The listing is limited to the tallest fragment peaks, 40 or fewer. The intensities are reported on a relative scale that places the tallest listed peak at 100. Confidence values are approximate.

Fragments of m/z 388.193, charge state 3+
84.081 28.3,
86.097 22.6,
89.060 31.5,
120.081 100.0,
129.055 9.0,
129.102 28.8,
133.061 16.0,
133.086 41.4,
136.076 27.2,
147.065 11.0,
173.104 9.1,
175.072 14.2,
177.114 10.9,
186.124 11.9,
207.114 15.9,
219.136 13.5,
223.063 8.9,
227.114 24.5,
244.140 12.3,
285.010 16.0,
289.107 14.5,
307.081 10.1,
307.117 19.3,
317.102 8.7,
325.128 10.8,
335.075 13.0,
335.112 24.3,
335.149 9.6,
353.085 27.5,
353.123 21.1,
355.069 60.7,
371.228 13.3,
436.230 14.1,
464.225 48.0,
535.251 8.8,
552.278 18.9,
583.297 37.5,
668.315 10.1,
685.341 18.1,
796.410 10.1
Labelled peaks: imm(K-NH3) at 84.08; imm(F) at 120.08; y1+ at 133.06; imm(Y) at 136.08; b2-NH3+ at 227.11; b2+ at 244.14; a4+ at 436.23; b4+ at 464.23; y5-NH3+ at 535.25; y5+ at 552.28; b6+ at 668.32; b7+ at 796.41
Call: SRYGFGKSFN, 99%
Mods: none; Molecular formula: C53H75N15O15; Theoretical neutral mass: 1161.5567 Da; Bond coverage: 6 of 9; Source protein: Ameloblastin (AMBN, Q9NP70); Taxon: Homo sapiens

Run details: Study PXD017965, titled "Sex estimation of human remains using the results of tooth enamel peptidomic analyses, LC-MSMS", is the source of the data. The specimen is from Homo sapiens. Sample details: material: tooth enamel (archaeological remains). Enzyme: none (no digestion step). The spectra were recorded on Q Exactive.